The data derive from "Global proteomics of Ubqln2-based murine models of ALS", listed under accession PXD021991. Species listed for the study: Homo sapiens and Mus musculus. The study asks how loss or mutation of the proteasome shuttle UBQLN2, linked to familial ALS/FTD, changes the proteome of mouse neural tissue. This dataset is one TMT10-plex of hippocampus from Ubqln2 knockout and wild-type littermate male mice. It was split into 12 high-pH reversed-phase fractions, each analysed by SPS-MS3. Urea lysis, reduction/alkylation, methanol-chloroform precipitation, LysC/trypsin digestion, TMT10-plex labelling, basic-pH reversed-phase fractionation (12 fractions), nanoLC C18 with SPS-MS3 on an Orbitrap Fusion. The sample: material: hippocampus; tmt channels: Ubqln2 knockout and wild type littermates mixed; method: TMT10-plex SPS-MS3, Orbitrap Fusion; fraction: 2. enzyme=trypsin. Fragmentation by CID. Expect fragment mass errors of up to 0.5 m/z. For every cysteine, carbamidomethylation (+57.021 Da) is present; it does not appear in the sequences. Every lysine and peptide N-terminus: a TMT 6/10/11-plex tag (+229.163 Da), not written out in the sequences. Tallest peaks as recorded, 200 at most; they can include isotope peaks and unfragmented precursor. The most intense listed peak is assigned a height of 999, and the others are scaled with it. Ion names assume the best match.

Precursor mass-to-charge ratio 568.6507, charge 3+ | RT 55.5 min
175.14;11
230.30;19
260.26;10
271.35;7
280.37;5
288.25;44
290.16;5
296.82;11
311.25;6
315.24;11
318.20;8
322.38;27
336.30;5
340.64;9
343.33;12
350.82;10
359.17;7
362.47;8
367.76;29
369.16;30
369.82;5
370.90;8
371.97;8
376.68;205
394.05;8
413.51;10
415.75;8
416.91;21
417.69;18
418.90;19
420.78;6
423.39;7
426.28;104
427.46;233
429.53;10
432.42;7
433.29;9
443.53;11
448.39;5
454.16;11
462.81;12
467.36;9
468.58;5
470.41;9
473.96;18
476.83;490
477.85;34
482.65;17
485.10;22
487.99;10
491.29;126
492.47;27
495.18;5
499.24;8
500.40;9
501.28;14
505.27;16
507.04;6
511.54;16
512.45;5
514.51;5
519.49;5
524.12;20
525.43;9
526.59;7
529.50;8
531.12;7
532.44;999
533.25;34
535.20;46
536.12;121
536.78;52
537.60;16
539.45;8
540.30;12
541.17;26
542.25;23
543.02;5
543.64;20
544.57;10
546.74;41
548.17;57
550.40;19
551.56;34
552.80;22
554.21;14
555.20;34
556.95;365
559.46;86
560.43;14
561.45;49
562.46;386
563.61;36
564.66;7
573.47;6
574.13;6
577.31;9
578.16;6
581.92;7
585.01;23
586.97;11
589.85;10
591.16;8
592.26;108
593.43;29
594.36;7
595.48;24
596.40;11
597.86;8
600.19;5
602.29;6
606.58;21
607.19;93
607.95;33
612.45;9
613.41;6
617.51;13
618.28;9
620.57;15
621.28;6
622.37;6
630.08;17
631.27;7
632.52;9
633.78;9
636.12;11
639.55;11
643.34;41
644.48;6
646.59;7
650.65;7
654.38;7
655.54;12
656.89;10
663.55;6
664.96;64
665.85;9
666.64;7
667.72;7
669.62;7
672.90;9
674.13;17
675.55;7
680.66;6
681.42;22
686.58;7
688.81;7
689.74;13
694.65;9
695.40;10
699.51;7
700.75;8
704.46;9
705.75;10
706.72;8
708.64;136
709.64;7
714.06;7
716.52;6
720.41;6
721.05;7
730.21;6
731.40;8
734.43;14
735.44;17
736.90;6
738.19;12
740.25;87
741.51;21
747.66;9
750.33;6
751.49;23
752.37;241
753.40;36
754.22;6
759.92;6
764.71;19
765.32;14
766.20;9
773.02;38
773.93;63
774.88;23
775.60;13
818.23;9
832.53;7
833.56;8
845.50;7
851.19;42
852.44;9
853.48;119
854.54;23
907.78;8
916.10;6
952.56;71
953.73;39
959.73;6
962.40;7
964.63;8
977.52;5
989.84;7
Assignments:
m/z 491.29: y2
m/z 592.26: y3
m/z 752.37: y4
m/z 376.68: y4²⁺
m/z 426.28: y5²⁺
m/z 546.74: y7²⁺
m/z 853.48: b6
m/z 427.46: b6²⁺
m/z 952.56: b7
m/z 476.83: b7²⁺
m/z 556.95: b8²⁺
m/z 607.19: b9²⁺
m/z 562.46: prec-H2O³⁺
m/z 492.47: y2 13C
m/z 593.43: y3 13C
m/z 753.40: y4 13C
m/z 854.54: b6 13C
m/z 953.73: b7 13C
Assignment: EPVGQIVCTDK, 99%
Modified residues: only the fixed ones
Mass error: -1.6 ppm
Bonds covered: 5 of 10
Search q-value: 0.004